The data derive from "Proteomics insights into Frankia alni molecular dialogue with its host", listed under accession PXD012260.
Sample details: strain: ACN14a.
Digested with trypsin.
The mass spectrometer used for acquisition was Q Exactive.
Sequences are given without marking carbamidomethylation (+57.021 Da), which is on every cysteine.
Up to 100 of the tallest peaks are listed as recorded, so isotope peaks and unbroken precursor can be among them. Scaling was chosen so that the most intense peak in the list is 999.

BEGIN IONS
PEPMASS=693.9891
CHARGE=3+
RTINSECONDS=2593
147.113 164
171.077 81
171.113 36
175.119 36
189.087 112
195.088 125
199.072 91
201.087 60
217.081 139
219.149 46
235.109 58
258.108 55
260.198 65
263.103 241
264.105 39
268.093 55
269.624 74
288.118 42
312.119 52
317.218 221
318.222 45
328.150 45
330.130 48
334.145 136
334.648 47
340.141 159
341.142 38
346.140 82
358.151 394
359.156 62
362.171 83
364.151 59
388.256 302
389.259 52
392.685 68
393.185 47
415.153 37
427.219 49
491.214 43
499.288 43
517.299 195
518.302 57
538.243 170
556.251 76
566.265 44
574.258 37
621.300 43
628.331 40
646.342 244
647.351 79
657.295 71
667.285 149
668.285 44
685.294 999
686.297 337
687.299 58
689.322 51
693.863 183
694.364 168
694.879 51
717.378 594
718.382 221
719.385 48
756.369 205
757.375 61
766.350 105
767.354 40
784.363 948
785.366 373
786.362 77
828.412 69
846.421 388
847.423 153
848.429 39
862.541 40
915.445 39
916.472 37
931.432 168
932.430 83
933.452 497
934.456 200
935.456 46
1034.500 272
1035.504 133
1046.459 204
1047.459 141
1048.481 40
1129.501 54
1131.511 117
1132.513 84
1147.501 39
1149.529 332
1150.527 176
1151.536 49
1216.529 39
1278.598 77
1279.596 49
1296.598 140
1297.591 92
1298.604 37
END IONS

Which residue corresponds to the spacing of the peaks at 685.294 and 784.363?
The distance between the peaks is 99.069, which fits the residue mass of valine (V), 99.068.

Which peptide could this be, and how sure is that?
HGYPTEVFDTSEAEEAGLK
Estimated probability: 99%

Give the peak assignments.
* 685.294 = b6
* 784.363 = b7
* 717.378 = y7
* 933.452 = y9
* 358.151 = b3
* 846.421 = y8
* 785.366 = b7 iso1
* 686.297 = b6 iso1
* 1149.529 = y11
* 388.256 = y4
* 1034.500 = y10
* 646.342 = y6
* 263.103 = int FD
* 317.218 = y3
* 718.382 = y7 iso1
* 756.369 = a7
* 1046.459 = b9
* 934.456 = y9 iso1
* 517.299 = y5
* 1150.527 = y11 iso1
* 538.243 = b5-H2O
* 931.432 = b8
* 147.113 = y1
* 340.141 = b3-H2O
* 847.423 = y8 iso1
* 667.285 = b6-H2O
* 1047.459 = b9 iso1
* 1296.598 = y12
* 217.081 = int DT
* 334.145 = b6-H2O++
* 1035.504 = y10 iso1
* 195.088 = b2
* 1131.511 = y11-H2O
* 189.087 = int TS
* 766.350 = b7-H2O
* 1297.591 = y12 iso1
* 199.072 = int DT-H2O
* 1132.513 = y11-H2O iso1
* 362.171 = int YPT
* 932.430 = b8 iso1
* 346.140 = int FDT-H2O
* 171.077 = int TS-H2O
* 647.351 = y6 iso1
* 556.251 = b5
* 269.624 = b5-H2O++
* 657.295 = a6
* 828.412 = y8-H2O
* 392.685 = b7++
* 260.198 = y2
* 359.156 = b3 iso1
* 757.375 = a7 iso1
* 201.087 = int EA
* 364.151 = int FDT
* 235.109 = int FD-CO
* 687.299 = b6 iso2
* 518.302 = y5 iso1
* 258.108 = int EAG
* 1129.501 = b10-H2O
* 312.119 = int EAE-H2O
* 389.259 = y4 iso1
* 427.219 = int PTEV
* 1151.536 = y11 iso2
* 719.385 = y7 iso2
* 330.130 = int EAE
* 393.185 = b7++ iso1
* 334.648 = b6-H2O++ iso1
* 935.456 = y9 iso2
* 318.222 = y3 iso1
* 328.150 = int PTE
* 566.265 = y11-H2O++
* 668.285 = b6-H2O iso1
* 491.214 = int YPTE
* 499.288 = y5-H2O
* 288.118 = int SEA
* 628.331 = y6-H2O
* 767.354 = b7-H2O iso1
* 915.445 = y9-H2O
* 1216.529 = b11-H2O
* 1147.501 = b10
* 848.429 = y8 iso2
* 264.105 = int FD iso1
* 341.142 = b3-H2O iso1
* 1298.604 = y12 iso2
* 574.258 = b10++
* 171.113 = int GL

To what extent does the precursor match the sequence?
Error in ppm: +1.1 (calculated m/z 693.9884).

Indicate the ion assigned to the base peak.
Ion: b6. m/z: 685.294. Corresponds to the first 6 residues (HGYPTE), charge 1+.

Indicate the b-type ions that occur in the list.
b2, b3, b5, b6, b7, b8, b9 and b10.

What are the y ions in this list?
y1, y2, y3, y4, y5, y6, y7, y8, y9, y10, y11 and y12.